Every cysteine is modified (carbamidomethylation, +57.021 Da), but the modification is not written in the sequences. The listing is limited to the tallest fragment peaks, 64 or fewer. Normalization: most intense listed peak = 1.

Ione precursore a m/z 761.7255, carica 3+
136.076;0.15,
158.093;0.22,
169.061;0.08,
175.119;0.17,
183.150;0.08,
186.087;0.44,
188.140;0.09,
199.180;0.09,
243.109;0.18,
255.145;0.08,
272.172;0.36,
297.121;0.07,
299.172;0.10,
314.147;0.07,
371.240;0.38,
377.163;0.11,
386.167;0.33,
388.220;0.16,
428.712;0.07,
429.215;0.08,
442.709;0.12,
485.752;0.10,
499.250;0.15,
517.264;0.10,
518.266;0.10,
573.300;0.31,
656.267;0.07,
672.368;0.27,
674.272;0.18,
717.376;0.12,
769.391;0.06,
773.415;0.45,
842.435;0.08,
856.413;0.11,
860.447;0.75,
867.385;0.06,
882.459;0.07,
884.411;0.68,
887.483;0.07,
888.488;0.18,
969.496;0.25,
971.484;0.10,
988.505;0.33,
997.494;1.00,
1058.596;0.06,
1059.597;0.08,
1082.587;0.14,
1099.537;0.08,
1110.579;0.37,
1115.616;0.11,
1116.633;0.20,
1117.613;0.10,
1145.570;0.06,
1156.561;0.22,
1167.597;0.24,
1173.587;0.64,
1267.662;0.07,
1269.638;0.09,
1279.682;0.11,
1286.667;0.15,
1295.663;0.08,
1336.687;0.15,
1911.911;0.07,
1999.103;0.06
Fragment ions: 175.12 = y1 +R | 272.17 = y2 +P | 371.24 = y3 +V | 573.30 = y5 +SD | 672.37 = y6 +V | 773.42 = y7 +T | 860.45 = y8 +S | 988.51 = y9 +Q | 1173.59 = y11 +GQ | 1286.67 = y12 +I | 674.27 = b6 | 386.17 = b7^2 +P | 884.41 = b8 +L | 442.71 = b8^2 | 997.49 = b9 +L | 499.25 = b9^2 | 1110.58 = b10 +I | 1167.60 = b11 +G | 1295.66 = b12 +Q | 158.09 = y1-17 | 255.15 = y2-17 | 842.44 = y8-18 | 971.48 = y9-17 | 485.75 = y9-18^2 | 1099.54 = y10-17 | 1156.56 = y11-17 | 1269.64 = y12-17 | 969.50 = y18-17^2 | 656.27 = b6-18 | 377.16 = b7-18^2 | 867.39 = b8-17 | 856.41 = a8 | 1082.59 = a10 | 1267.66 = a12 | 186.09 = int GQ | 299.17 = int IGQ | 314.15 = int GQQ
First choice: N[Deamidated]GREESPLLIGQQSTVSDVPR (0.99)
Modifications: deamidation on N1 | Chemical formula: C95H159N29O36 | Monoisotopic mass: 2282.1503 Da | Organism: Homo sapiens | Neutral mass: 2282.155 Da | Order not shown by the fragments: N1-S6, S17-D18

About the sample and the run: The sample under study is from Homo sapiens. Recorded for this sample: clinical group: histologically normal; time: adult; material: urinary bladder; extract: SDS-PAGE gel protein fractionation; method: gel fractionation, LTQ Orbitrap Elite; fraction: 20. Fragmentation used: HCD.